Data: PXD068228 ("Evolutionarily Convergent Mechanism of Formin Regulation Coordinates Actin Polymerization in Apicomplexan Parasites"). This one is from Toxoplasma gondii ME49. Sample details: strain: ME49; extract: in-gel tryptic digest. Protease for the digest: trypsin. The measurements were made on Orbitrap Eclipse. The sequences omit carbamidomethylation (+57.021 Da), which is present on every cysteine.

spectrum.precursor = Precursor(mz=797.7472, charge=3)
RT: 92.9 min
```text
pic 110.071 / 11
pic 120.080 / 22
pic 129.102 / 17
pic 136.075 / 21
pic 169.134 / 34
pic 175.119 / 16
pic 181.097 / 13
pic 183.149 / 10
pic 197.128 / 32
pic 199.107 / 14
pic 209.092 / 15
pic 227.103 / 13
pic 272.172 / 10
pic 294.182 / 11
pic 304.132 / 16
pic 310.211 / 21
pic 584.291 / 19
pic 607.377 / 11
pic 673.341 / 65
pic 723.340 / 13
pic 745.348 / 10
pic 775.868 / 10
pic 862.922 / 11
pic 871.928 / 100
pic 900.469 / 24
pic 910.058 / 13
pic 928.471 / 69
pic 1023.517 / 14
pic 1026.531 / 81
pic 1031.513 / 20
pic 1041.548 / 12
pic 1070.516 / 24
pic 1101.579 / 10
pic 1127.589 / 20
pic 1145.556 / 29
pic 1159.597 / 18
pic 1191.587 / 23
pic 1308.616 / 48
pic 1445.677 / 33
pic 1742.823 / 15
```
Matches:
#1 EPIPVLPTVHYNMGGIPTNWR, probability 99%
Mods: none
Molecular formula: C110H167N29O29S
Theoretical neutral mass: 2390.2205 Da
Mass error: -0.3 ppm
Intensity explained: 71%
Bonds covered: 11 of 20
Protein match: Succinate dehydrogenase [ubiquinone] flavoprotein subunit, mitochondrial (TGME49_215590, A0A125YI83)
Protein's organism: Toxoplasma gondii
Neutral mass: 2390.220 Da
Assignments: {"175.119": "y1", "673.341": "y5", "900.469": "y8", "1031.513": "y9", "1145.556": "y10", "1308.616": "y11", "1445.677": "y12", "723.340": "y12(2+)", "1742.823": "y15", "871.928": "y15(2+)", "928.471": "y16(2+)", "1026.531": "y18(2+)", "227.103": "b2", "862.922": "y15-H2O(2+)", "209.092": "b2-H2O", "199.107": "a2", "169.134": "internal-PV-CO", "197.128": "internal-PV", "310.211": "internal-IPV", "110.071": "immonium H", "136.075": "immonium Y"}